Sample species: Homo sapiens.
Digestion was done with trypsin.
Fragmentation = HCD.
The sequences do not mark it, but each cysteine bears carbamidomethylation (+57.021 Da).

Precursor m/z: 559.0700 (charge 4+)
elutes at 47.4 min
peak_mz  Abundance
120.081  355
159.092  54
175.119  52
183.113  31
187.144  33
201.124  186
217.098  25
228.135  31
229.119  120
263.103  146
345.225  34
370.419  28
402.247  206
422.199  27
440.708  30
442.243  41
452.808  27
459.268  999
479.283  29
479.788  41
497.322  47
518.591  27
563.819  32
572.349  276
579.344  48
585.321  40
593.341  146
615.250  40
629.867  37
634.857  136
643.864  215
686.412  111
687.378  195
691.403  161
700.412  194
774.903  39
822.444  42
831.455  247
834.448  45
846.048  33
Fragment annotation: [(175.119, "y1 +R"), (345.225, "y3 +GI"), (402.247, "y4 +G"), (459.268, "y5 +G"), (572.349, "y6 +L"), (687.378, "y7 +D"), (834.448, "y8 +F"), (228.135, "b2 +IN"), (497.322, "b4 +LR"), (479.283, "b8++"), (593.341, "b10++ +EV"), (643.864, "b11++ +T"), (700.412, "b12++ +I"), (831.455, "b14++ +FD"), (442.243, "y5-NH3"), (634.857, "b11-H2O++"), (691.403, "b12-H2O++"), (822.444, "b14-H2O++"), (183.113, "internal VT-H2O"), (201.124, "internal VT"), (229.119, "internal EV"), (263.103, "internal FD"), (120.081, "Imm-F")]
Proposed sequence: INLRQGKFEVTIFDLGGGIR
Posterior probability: 99%
Close rivals: none
Theoretical neutral mass: 2232.2379 Da | Bond coverage: 12 of 19 | Protein: ADP-ribosylation factor-like protein 13B (ARL13B, Q3SXY8) | Residues: 58-77 | Protein's organism: Homo sapiens | Observed mass: 2232.251 Da